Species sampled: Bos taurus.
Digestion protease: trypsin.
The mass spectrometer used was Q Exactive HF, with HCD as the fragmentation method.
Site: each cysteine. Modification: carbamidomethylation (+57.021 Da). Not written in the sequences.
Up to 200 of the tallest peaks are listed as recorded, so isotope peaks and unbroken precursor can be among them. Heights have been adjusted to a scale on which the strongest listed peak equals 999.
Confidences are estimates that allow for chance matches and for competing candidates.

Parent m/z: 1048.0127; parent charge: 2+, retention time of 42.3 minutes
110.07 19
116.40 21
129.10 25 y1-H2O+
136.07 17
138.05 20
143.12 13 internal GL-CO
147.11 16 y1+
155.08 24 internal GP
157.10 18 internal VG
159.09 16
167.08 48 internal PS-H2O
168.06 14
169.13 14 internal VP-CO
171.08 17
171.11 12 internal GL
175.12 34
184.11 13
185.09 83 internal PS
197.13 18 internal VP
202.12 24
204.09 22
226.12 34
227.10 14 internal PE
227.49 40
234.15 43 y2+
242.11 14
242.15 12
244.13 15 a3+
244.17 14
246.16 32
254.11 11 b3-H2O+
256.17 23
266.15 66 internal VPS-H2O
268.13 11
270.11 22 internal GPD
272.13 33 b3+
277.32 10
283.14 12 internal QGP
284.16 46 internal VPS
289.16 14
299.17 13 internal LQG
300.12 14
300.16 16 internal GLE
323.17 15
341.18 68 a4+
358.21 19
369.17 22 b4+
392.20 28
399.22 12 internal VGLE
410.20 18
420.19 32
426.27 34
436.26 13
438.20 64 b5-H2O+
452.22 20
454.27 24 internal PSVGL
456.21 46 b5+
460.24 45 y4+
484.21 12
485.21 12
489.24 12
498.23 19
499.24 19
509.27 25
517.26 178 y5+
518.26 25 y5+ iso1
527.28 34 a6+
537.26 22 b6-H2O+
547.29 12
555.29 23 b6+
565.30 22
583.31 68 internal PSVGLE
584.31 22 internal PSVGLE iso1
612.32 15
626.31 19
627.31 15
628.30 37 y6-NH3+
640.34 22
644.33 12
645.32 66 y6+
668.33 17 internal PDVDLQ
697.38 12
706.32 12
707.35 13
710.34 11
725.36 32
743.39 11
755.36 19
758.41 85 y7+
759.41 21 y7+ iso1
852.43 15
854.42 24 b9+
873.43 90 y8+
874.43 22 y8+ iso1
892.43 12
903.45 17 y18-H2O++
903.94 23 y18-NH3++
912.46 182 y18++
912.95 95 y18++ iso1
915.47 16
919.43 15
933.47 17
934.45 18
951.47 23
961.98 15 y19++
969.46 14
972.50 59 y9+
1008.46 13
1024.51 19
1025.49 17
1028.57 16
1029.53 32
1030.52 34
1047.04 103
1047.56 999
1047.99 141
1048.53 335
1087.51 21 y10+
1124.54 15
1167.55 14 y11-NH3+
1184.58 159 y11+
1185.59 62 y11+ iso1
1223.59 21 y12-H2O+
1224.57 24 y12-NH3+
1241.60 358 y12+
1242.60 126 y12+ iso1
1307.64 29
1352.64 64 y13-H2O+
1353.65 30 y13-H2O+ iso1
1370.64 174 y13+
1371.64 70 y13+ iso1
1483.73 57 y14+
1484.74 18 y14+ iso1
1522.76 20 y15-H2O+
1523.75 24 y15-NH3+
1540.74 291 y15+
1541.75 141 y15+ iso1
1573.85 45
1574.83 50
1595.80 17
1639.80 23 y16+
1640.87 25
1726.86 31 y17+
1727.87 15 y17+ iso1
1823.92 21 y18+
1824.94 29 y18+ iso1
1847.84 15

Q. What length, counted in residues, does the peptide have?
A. Its length is 21 residues.

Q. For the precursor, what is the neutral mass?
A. M = (m/z − 1.00728) × 2 = 2094.011 Da.

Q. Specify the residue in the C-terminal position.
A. Lysine (K)

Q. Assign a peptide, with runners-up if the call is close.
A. GDVPSVGLEGPDVDLQGPESK (99%)

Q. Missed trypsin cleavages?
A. No, none.

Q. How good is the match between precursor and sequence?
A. Compared with the calculated m/z (1048.0131), the error amounts to -0.4 ppm.